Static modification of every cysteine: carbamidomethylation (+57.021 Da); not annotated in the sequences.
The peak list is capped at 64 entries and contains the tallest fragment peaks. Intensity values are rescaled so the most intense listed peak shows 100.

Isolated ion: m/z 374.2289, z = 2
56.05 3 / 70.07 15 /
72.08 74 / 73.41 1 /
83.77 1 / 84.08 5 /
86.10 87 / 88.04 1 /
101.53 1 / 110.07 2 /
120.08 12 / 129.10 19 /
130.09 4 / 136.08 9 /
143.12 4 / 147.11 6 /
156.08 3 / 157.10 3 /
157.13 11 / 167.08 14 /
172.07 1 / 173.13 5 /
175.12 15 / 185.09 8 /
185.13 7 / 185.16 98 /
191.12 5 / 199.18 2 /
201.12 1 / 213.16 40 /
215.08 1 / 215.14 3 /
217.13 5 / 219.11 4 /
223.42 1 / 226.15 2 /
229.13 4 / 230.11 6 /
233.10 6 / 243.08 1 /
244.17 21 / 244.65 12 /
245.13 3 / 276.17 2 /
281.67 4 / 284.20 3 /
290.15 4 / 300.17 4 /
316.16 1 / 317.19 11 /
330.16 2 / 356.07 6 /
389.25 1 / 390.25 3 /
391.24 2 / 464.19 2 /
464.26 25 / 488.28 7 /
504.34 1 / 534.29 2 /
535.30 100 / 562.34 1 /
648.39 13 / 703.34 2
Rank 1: VLAFAAR 0.98
PTMs: none | Formula: C35H58N10O8 | Theoretical neutral mass: 746.4439 Da | Precursor error: -0.9 ppm | Share of listed intensity explained: 71% | Backbone bonds with an ion: 5 of 6 | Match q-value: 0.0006
Fragment annotation: immonium V 72.08, immonium L/I 86.10, immonium F 120.08, internal LA-CO 157.13, y_1 175.12, internal LA 185.13, a_2 185.16, internal AF-CO 191.12, b_2 213.16, internal AF 219.11, y_2-NH3 229.13, b_3 284.20, internal AFA 290.15, y_3-NH3 300.17, y_3 317.19, y_4 464.26, y_5 535.30, y_6 648.39

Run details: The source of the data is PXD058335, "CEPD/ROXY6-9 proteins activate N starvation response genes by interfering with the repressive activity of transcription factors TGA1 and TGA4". The sample was obtained from Arabidopsis thaliana. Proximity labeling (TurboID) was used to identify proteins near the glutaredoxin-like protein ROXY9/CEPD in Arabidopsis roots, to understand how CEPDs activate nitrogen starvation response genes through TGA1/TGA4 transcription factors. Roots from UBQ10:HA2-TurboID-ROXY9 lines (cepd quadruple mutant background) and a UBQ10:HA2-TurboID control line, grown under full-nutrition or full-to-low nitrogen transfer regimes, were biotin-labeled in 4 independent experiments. Sample details: strain: Col-0; material: root; treatment: biotin 150 µM, 1 h; extract: streptavidin pull-down of biotinylated proteins. Enzyme: trypsin. Data acquired on Q Exactive HF. The peak lists were processed by MaxQuant, which moves fragments of known charge to their 1+ m/z.